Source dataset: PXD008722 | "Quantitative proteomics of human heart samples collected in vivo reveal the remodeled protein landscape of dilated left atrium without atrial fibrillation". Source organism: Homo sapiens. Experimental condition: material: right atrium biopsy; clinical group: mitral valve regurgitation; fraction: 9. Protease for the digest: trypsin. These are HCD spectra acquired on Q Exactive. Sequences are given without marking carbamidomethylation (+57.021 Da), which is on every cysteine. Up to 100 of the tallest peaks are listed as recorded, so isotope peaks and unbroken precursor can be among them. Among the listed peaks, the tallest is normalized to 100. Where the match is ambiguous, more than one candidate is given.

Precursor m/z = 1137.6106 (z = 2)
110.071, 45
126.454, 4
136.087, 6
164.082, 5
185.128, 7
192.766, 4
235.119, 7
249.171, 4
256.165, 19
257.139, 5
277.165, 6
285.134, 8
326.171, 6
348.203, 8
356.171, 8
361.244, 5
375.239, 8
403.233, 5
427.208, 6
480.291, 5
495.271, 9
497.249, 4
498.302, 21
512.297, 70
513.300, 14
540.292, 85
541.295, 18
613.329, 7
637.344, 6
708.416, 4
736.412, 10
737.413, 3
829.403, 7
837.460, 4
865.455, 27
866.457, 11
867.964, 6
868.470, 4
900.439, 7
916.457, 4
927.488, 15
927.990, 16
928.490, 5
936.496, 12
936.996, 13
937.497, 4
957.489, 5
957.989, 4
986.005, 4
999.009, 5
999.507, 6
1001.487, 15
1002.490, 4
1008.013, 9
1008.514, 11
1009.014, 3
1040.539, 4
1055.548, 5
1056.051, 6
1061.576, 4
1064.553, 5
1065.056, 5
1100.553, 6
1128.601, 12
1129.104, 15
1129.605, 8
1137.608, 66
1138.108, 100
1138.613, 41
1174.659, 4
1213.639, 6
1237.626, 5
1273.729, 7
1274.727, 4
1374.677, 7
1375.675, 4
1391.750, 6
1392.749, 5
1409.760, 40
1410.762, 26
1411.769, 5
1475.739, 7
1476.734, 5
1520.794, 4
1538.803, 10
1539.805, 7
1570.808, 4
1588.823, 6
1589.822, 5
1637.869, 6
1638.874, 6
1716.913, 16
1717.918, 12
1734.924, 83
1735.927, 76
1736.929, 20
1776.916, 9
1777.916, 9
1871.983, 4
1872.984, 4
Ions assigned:
361.244 y3
498.302 y4
613.329 y5
829.403 y7
900.439 y8
1001.487 y9
1100.553 y10
1213.639 y11
1409.760 y13
1538.803 y14
1637.869 y15
1734.924 y16
867.964 y16^2
1871.983 y17
936.496 y17^2
185.128 b2
256.165 b3
403.233 b4
540.292 b5
637.344 b6
736.412 b7
865.455 b8
1061.576 b10
1174.659 b11
1273.729 b12
1776.916 b17
957.489 b18^2
1008.013 b19^2
1064.553 b20^2
480.291 y4-H2O
1391.750 y13-H2O
1520.794 y14-H2O
1716.913 y16-H2O
927.488 y17-H2O^2
999.009 b19-H2O^2
1055.548 b20-H2O^2
375.239 a4
512.297 a5
708.416 a7
837.460 a8
1128.601 parent-H2O^2
1137.608 parent^2
235.119 int. HP
257.139 int. FH-CO
285.134 int. FH
326.171 int. PVE
356.171 int. AFH
110.071 imm(H)
513.300 a5 M+1
541.295 b5 M+1
737.413 b7 M+1
866.457 b8 M+1
868.470 y16^2 M+1
927.990 y17-H2O^2 M+1
928.490 y17-H2O^2 M+2
936.996 y17^2 M+1
937.497 y17^2 M+2
957.989 b18^2 M+1
999.507 b19-H2O^2 M+1
1002.490 y9 M+1
1008.514 b19^2 M+1
1009.014 b19^2 M+2
1056.051 b20-H2O^2 M+1
1065.056 b20^2 M+1
1129.104 parent-H2O^2 M+1
1129.605 parent-H2O^2 M+2
1138.108 parent^2 M+1
1138.613 parent^2 M+2
1274.727 b12 M+1
1392.749 y13-H2O M+1
1410.762 y13 M+1
1411.769 y13 M+2
1539.805 y14 M+1
1638.874 y15 M+1
1717.918 y16-H2O M+1
1735.927 y16 M+1
1736.929 y16 M+2
1777.916 b17 M+1
1872.984 y17 M+1
Peptide call: ALAFHPVEPVLVTASEDHTLK - high
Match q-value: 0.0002 | From protein: Striatin-3 (STRN3, Q13033) | Protein positions: 485-505 | Observed mass: 2273.207 Da | Residues whose order the peaks leave open: A1-L2, P9-V10, S15-E16